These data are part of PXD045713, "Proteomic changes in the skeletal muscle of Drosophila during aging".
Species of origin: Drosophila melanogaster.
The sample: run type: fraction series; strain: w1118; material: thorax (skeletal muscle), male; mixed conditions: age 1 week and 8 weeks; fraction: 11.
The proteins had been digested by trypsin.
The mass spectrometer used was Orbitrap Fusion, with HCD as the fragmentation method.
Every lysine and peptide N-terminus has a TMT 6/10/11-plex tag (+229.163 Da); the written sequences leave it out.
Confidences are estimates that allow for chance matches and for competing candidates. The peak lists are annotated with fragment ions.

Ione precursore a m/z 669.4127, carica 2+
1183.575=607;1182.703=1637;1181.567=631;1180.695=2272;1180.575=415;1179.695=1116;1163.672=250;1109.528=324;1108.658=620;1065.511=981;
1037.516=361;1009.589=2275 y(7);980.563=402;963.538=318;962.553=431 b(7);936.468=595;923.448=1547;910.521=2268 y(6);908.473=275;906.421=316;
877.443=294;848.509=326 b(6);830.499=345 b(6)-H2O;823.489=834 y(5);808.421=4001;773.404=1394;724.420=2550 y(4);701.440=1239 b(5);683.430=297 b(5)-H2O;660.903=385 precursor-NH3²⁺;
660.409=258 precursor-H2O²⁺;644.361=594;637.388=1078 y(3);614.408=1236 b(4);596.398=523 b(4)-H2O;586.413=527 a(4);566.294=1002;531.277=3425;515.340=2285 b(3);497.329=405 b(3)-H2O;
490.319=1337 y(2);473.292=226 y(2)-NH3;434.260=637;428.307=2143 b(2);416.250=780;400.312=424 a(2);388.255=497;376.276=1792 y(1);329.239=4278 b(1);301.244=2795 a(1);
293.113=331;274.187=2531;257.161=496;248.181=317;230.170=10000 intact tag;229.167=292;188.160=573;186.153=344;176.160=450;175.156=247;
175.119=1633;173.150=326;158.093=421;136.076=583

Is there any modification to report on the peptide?
None.

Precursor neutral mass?
It comes to 1336.811 Da, via (m/z − 1.00728) × 2.

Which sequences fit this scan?
VVSVSFNK
Probability: 0.99
Likely interfering peptide: WDLEYEVR (2+), giving y(1) 175.119, y(2) 274.187, b(2) 531.277, y(4) 566.294, b(3) 644.361, b(4) 773.404, y(6) 808.421, y(7) 923.448, b(5) 936.468, b(6) 1065.511